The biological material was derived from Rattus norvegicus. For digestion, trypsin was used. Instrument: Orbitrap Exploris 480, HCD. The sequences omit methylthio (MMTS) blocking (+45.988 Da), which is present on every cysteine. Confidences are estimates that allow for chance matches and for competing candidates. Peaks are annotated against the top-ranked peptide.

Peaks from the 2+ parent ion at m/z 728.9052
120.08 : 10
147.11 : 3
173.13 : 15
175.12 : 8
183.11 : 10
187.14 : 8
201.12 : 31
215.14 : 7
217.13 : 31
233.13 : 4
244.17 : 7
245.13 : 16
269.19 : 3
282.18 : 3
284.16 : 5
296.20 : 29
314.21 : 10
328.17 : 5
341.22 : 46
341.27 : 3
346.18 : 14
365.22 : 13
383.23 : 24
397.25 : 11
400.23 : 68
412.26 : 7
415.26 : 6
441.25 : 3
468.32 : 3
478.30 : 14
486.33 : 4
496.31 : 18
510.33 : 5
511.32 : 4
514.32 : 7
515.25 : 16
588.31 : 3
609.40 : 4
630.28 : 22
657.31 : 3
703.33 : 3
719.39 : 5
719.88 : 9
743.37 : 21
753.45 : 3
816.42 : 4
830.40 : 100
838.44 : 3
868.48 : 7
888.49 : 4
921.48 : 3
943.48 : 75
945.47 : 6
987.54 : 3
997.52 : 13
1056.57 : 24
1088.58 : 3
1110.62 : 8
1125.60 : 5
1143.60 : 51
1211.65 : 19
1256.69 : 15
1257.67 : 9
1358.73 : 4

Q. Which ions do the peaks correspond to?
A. 830.40 is y7, 943.48 is y8, 400.23 is y3, 1143.60 is y10, 201.12 is b2, 296.20 is b3-H2O, 1056.57 is y9, 383.23 is b4-H2O, 630.28 is y5, 743.37 is y6, 496.31 is b5-H2O, 515.25 is y4, 1256.69 is y11, 173.13 is a2, 314.21 is b3, 183.11 is b2-H2O, 175.12 is y1, 187.14 is int TI-CO, 514.32 is b5, 215.14 is int TI, 415.26 is int TISL, 1125.60 is y10-H2O, 486.33 is a5, 609.40 is b6-H2O

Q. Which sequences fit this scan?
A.
  VTISLLSLDDPQR | 0.99

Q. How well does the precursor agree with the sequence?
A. The m/z calculates to 728.9039, so the error is +1.7 ppm.

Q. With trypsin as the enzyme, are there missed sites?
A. Zero.